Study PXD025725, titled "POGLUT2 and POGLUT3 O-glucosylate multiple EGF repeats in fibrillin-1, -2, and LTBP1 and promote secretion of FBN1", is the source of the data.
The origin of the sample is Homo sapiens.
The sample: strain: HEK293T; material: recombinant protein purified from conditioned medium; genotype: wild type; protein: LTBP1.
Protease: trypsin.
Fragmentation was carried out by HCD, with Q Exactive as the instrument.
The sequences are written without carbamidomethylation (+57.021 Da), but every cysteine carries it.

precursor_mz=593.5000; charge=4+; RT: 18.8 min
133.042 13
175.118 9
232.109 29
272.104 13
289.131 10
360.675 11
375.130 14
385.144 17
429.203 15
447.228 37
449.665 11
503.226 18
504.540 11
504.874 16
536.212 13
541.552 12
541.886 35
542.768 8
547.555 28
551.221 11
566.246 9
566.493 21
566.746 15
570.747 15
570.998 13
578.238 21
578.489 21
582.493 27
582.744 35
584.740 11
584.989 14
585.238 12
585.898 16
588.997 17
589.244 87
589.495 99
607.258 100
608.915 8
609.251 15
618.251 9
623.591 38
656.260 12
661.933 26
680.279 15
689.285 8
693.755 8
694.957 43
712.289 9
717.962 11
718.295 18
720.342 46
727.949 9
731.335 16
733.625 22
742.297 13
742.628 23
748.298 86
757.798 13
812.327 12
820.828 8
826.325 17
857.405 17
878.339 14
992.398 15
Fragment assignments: nothing assigned
Possible peptides: unidentified